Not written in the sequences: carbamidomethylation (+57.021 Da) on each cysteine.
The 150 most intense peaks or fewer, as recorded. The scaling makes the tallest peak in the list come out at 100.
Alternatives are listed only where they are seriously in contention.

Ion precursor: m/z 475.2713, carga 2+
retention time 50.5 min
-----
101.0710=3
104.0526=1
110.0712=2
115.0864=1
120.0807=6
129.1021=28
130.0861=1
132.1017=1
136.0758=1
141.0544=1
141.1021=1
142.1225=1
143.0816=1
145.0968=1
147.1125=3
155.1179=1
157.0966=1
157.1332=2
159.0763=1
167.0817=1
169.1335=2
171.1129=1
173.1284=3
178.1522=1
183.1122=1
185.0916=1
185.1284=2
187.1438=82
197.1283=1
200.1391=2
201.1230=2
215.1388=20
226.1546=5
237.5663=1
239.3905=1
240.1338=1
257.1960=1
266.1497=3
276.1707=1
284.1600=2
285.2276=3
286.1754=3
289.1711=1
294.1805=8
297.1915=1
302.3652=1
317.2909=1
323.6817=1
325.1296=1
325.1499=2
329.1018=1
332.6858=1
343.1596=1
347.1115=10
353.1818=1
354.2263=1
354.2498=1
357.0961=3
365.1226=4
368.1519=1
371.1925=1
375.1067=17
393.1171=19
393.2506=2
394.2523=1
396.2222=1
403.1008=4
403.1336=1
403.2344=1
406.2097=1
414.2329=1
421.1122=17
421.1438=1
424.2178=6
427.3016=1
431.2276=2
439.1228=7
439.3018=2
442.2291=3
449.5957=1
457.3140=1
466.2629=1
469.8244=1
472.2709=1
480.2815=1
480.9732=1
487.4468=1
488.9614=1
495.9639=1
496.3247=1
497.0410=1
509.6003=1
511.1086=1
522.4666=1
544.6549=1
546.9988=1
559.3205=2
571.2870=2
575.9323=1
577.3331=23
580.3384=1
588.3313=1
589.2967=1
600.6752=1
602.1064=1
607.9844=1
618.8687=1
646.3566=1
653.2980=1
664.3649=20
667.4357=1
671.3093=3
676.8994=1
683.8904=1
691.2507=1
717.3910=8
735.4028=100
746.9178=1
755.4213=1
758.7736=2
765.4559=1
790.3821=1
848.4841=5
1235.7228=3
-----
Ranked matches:
1. TLASPSVFK (confident)
Modified residues: none | Chemical formula: C44H72N10O13 | Explained intensity: 64% | Cleavages seen: 8 of 8 | From protein: Protein aurora borealis (BORA, Q6PGQ7) | Position in protein: 38-46 | Neutral mass: 948.528 Da
Peak labels: y1 at 147.1125 | y2 at 294.1805 | y3 at 393.2506 | y4 at 480.2815 | y5 at 577.3331 | y5(2+) at 289.1711 | y6 at 664.3649 | y6(2+) at 332.6858 | y7 at 735.4028 | y8 at 848.4841 | b2 at 215.1388 | b3 at 286.1754 | y1-H2O at 129.1021 | y1-NH3 at 130.0861 | y2-H2O at 276.1707 | y5-H2O at 559.3205 | y6-H2O at 646.3566 | y6-H2O(2+) at 323.6817 | y7-H2O at 717.3910 | b2-H2O at 197.1283 | a2 at 187.1438 | precursor-H2O(2+) at 466.2629 | int(SP-CO) at 157.0966 | int(LA-CO) at 157.1332 | int(AS) at 159.0763 | int(SP-H2O) at 167.0817 | int(SP) at 185.0916 | int(LA) at 185.1284 | int(PSV-H2O) at 266.1497 | int(PSV) at 284.1600 | int(ASPS) at 343.1596 | int(SPSV) at 371.1925 | int(PSVF) at 431.2276 | immonium F at 120.0807 | y3 13C at 394.2523

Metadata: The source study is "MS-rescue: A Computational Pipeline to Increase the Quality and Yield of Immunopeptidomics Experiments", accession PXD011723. Source organism: Homo sapiens. Recorded for this sample: strain: Jurkat; material: cells; health: T-cell acute lymphoblastic leukemia; treatment: lysis with Triton X-100; dose: 0.113% (w/v); detergent concentration: high relative to critical micelle concentration; extract: HLA class I immunoprecipitation (W6/32); fraction: pooled even fractions. Digestion: none; peptides measured without protease treatment. Acquisition instrument: Orbitrap Fusion Lumos.